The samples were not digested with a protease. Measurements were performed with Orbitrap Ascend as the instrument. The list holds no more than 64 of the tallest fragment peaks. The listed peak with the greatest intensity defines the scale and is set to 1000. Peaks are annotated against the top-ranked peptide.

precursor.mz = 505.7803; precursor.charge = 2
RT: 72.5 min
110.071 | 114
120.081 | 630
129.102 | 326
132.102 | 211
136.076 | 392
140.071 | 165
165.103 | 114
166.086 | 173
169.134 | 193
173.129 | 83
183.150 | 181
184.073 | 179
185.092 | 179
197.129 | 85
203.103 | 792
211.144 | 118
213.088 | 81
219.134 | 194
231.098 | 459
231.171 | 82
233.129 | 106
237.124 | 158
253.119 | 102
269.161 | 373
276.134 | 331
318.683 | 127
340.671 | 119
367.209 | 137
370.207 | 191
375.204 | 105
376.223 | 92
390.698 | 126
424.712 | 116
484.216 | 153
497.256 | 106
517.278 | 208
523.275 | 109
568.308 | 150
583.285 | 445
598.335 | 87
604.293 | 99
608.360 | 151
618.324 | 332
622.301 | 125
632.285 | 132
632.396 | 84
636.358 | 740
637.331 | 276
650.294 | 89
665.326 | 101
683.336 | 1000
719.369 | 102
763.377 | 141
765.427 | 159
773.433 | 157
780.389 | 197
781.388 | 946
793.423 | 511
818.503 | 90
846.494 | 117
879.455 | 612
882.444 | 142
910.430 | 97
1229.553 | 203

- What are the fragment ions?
  132.10 y_1 +L; 231.17 y_2 +V; 568.31 b_5; 683.34 b_6 +D; 780.39 b_7 +P; 390.70 b_7^2+; 879.46 b_8 +V; 665.33 b_6-H2O

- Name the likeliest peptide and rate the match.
  KDNPLDPVL [0.85]; else PVANVSDPVI [0.15]
Another sequence also explains some of the peaks.
Probably mixed in: TEYTFTHL, 2+, precursor 506.24. Ions: 231.10 b_2; 269.16 y_2; 370.21 y_3; 517.28 y_4; 618.32 y_5; 781.39 y_6; 910.43 y_7